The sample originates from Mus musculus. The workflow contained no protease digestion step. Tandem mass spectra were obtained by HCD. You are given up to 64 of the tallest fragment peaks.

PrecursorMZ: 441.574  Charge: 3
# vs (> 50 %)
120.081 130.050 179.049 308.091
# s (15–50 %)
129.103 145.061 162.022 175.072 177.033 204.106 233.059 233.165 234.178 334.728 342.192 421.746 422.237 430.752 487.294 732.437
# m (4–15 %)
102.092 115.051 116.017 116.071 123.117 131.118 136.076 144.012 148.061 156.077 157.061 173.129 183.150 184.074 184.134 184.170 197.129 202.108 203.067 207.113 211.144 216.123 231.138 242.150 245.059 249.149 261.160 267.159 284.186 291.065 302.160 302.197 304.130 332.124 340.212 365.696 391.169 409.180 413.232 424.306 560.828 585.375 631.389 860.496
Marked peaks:
y5+ 631.39
y6+ 732.44
y7+ 860.50
y7++ 430.75
y8++ 487.29
y9++ 560.83
b2+ 203.07
y7-H2O++ 421.75
y7-NH3++ 422.24
b3-H2O+ 332.12
a2+ 175.07
F immonium 120.08
Hits:
1. DSFIQTSQKRI (99%)
Modifications: none
Explained intensity: 25%
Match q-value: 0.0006
Order not fixed by the main ion series: D1-S2, S7-I11